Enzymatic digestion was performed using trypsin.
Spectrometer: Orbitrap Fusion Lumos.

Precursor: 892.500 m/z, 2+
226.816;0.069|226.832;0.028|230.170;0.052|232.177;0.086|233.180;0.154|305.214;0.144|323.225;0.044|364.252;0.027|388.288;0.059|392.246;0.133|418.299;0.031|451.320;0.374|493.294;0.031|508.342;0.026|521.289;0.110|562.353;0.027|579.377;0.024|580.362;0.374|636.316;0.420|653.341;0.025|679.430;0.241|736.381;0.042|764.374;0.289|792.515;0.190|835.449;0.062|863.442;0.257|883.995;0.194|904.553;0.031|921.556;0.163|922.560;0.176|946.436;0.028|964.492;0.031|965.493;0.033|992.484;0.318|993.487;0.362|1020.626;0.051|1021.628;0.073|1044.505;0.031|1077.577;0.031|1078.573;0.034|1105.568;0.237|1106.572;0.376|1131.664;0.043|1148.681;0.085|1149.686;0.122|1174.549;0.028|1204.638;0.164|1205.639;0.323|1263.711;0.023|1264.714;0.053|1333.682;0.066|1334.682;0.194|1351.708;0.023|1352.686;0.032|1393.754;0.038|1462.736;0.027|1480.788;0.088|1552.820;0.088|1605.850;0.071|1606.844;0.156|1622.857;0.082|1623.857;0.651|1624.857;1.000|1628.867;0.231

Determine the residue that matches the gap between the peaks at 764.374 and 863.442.
With a residue mass of 99.068, valine (V) matches the gap of 99.068.

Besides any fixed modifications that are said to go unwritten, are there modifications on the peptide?
Yes, this peptide carries a TMTpro tag on the N-terminus and a TMTpro tag on K10.

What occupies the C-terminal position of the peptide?
K = lysine.

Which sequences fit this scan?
{"(tmtpro)-SEDQVELVEK(tmtpro)": 0.99}

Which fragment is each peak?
{"tag ion": 305.214, "a1": 364.252, "b1": 392.246, "y1": 451.320, "a2": 493.294, "b2": 521.289, "y2-18": 562.353, "y2": 580.362, "b3": 636.316, "y3": 679.430, "a4": 736.381, "b4": 764.374, "y4": 792.515, "a5": 835.449, "b5": 863.442, "precursor-17^2": 883.995, "y5": 921.556, "y5 iso1": 922.560, "a6": 964.492, "a6 iso1": 965.493, "b6": 992.484, "b6 iso1": 993.487, "y6": 1020.626, "a7": 1077.577, "a7 iso1": 1078.573, "b7": 1105.568, "y7-17": 1131.664, "y7": 1148.681, "b8": 1204.638, "y8": 1263.711, "b9": 1333.682}

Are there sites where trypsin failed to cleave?
It has none.

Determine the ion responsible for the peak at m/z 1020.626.
m/z 1020.626: y6, the last 6 residues (VELVEK), charge 1+.

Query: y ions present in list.
y1, y2, y3, y4, y5, y6, y7 and y8.

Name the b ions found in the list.
b1, b2, b3, b4, b5, b6, b7, b8 and b9.